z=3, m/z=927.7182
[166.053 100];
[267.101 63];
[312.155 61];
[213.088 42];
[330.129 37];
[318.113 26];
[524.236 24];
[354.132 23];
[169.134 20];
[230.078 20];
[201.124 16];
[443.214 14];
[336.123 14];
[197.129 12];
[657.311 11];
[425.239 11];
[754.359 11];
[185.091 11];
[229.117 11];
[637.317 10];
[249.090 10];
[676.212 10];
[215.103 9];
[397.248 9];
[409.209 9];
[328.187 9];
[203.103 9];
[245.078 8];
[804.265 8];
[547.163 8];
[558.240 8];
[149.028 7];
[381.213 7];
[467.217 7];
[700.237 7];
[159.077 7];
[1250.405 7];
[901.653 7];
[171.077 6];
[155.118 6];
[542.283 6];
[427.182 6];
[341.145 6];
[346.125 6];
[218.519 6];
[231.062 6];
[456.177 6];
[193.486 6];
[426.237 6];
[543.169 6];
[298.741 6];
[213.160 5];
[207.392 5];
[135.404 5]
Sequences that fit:
- NDSDDEQTEDTPDPVDIVDDVLSTM(+15.99) (90%)
Modifications: oxidation on M25
Elemental formula: C111H173N27O54S
Error: -0.5 ppm
Observed mass: 2780.133 Da
Peak annotations: y1 166.053; y2 267.101; internal DPV 312.155; internal VDD 330.129; internal PDPVD 524.236; y3 354.132; b2 230.078; internal DIVD 443.214; y3-H2O 336.123; internal PVDI 425.239; internal PDPVDI 637.317; y2-H2O 249.090; b6 676.212; internal PDPV 409.209; internal VDI 328.187; y2-CH4SO 203.103; b7 804.265; b5 547.163; y4 467.217; internal DPVD 427.182; internal TED 346.125

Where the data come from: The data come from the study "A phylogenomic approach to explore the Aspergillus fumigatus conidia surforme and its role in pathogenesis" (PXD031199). Sample conditions: material: conidial surface peptides (trypsin shaving); medium: potato dextrose agar. Digestion: trypsin. Source instrument: Q Exactive HF.